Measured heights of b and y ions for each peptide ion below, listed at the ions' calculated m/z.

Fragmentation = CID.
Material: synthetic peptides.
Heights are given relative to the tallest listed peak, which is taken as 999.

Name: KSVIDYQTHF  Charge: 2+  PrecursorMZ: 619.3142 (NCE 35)
216.1343 47 b2
303.1452 187 y2
315.2027 14 b3
404.1928 119 y3
428.2867 135 b4
462.2165 3 y7++
468.2453 13 b8++
511.7507 15 y8++
532.2514 52 y4
536.7747 999 b9++
543.3137 338 b5
695.3148 521 y5
706.3770 56 b6
810.3417 463 y6
834.4356 114 b7
923.4258 295 y7
935.4833 337 b8
1022.4942 222 y8
1072.5422 35 b9
1109.5262 683 y9

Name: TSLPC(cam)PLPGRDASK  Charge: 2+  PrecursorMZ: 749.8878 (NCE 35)
234.1448 10 y2
302.1711 4 b3
305.1819 39 y3
365.6957 5 y7++
399.2238 4 b4
420.2089 10 y4
422.2378 5 y8++
470.7642 29 y9++
540.2869 1 b10++
550.7795 68 y10++
559.2545 16 b5
576.3100 12 y5
597.8004 2 b11++
599.3058 999 y11++
633.3190 26 b12++
633.3315 26 y6
655.8479 226 y12++
656.3073 226 b6
676.8350 15 b13++
699.3639 31 y13++
730.3842 368 y7
769.3913 15 b7
843.4683 20 y8
866.4440 5 b8
923.4655 38 b9
940.5211 564 y9
1079.5667 14 b10
1100.5518 51 y10
1194.5936 69 b11
1197.6045 235 y11
1265.6307 35 b12
1310.6885 3 y12
1352.6627 30 b13
1397.7206 1 y13

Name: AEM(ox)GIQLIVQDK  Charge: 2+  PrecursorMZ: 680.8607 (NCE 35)
201.0870 11 b2
262.1397 111 y2
348.1224 60 b3
358.2211 1 y6++
390.1983 282 y3
405.1439 58 b4
422.2504 7 y7++
478.7924 146 y8++
489.2667 957 y4
507.3031 9 y9++
518.2279 268 b5
580.8208 999 y10++
602.3508 393 y5
645.3421 109 y11++
646.2865 181 b6
715.4349 386 y6
759.3705 279 b7
843.4935 770 y7
872.4546 649 b8
956.5775 193 y8
971.5230 387 b9
1013.5990 357 y9
1099.5817 127 b10
1160.6344 78 y10
1214.6085 56 b11
1289.6770 1 y11

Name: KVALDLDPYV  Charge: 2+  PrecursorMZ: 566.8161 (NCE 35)
228.1707 15 b2
264.1630 5 b5++
281.1496 92 y2
299.2078 36 b3
378.2024 780 y3
378.2185 780 b7++
412.2918 354 b4
426.7449 230 b8++
493.2293 483 y4
508.2766 359 b9++
527.3188 147 b5
606.3134 93 y5
640.4028 483 b6
721.3403 263 y6
755.4298 999 b7
834.4244 81 y7
852.4825 276 b8
905.4615 65 y8
1004.5299 6 y9
1015.5459 740 b9

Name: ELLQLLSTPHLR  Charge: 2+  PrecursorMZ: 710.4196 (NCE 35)
243.1339 101 b2
288.2030 29 y2
356.2180 112 b3
412.2429 11 y7++
425.2619 38 y3
484.2766 104 b4
522.3147 999 y4
532.8142 42 y9++
566.8217 10 b10++
589.3562 238 y10++
597.3607 256 b5
623.3624 567 y5
623.3637 567 b11++
645.8983 36 y11++
710.3944 1 y6
710.4447 1 b6
797.4767 116 b7
823.4785 716 y7
898.5244 74 b8
936.5625 404 y8
1064.6211 168 y9
1132.6361 42 b10
1177.7052 90 y10
1245.7201 73 b11
1290.7892 1 y11